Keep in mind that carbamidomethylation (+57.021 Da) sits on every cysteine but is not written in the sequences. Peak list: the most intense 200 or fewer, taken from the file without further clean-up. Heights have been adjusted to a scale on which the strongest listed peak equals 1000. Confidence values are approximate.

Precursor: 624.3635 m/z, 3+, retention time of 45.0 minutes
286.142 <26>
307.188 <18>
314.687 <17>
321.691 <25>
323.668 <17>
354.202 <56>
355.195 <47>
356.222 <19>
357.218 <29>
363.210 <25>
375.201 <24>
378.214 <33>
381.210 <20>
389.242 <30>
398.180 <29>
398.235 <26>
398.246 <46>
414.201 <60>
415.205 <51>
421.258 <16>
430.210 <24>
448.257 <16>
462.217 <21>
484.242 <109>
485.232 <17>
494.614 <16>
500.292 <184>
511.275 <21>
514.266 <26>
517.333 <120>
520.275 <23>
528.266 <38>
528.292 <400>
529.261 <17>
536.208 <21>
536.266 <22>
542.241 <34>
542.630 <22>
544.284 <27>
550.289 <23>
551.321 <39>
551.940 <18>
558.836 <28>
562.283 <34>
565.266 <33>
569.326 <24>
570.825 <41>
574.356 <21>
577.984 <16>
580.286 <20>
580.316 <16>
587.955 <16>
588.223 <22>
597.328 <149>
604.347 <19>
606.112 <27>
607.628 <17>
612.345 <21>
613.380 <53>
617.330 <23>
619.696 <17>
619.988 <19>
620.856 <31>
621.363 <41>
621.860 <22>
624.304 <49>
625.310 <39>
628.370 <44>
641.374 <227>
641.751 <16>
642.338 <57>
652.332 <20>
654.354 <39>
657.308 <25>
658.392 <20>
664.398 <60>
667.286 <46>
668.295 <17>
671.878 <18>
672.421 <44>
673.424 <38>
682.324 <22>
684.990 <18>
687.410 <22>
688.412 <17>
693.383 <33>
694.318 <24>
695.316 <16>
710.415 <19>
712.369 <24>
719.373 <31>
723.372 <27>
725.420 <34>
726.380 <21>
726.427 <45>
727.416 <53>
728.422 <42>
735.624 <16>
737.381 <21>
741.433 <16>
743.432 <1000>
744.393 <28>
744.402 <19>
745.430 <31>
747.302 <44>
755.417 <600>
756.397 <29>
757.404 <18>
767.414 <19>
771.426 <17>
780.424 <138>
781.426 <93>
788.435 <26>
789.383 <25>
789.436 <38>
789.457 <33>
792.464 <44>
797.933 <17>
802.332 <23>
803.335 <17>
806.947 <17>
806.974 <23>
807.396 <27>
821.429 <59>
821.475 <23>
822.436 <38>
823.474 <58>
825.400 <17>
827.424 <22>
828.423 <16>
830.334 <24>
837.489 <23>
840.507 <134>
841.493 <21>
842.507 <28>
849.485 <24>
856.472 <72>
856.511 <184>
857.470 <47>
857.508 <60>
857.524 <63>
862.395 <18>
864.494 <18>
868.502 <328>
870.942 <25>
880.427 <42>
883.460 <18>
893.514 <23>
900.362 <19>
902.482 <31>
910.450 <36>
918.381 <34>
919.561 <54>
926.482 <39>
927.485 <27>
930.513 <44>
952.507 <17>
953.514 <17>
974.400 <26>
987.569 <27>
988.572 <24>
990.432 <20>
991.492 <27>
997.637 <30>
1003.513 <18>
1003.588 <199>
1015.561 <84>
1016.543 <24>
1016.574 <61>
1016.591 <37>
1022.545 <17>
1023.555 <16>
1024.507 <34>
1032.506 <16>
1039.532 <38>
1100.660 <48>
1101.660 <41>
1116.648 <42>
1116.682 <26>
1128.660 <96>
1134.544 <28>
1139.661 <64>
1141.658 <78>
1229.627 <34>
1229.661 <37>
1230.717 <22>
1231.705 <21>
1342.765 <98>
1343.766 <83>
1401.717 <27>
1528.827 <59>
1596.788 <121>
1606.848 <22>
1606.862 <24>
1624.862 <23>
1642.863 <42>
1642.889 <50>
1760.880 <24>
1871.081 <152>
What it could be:
1. SRGNIINIFLPEKELK (prob. 99%)
Modifications: none
Monoisotopic mass: 1870.0676 Da
Precursor error: +0.6 ppm
Matched intensity: 46%
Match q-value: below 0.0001
Source protein: Tryptophan--tRNA ligase (trpS, A0A3M7TCQ5)
Protein's organism: Chryseobacterium nematophagum
Labelled peaks:
- 314.687: y(5)-H2O^2+
- 363.210: y(6)-H2O^2+
- 375.201: internal NIF
- 378.214: b(7)^2+
- 389.242: y(3)
- 398.180: b(4)-NH3
- 484.242: internal PEKE
- 500.292: a(5)
- 517.333: y(4)
- 528.292: b(5)
- 558.836: y(9)^2+
- 597.328: internal PEKEL
- 604.347: b(11)-H2O^2+
- 613.380: a(6)
- 628.370: y(5)-H2O
- 641.374: b(6)
- 725.420: y(6)-H2O
- 743.432: y(6)
- 755.417: b(7)
- 797.933: b(14)-NH3^2+
- 840.507: a(8)
- 856.511: y(7)
- 857.508: y(7) iso1
- 868.502: b(8)
- 1003.588: y(8)
- 1015.561: b(9)
- 1100.660: a(10)
- 1101.660: a(10) iso1
- 1116.682: y(9)
- 1128.660: b(10)
- 1230.717: y(10)
- 1871.081: p

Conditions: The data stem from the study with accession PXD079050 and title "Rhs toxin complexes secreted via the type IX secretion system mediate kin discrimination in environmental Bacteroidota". Species of origin: Chryseobacterium nematophagum. Experimental condition: material: culture supernatant (secreted proteins); time: overnight culture; extract: TCA precipitation. Proteins were digested with trypsin. Mass spectrometer used: timsTOF HT.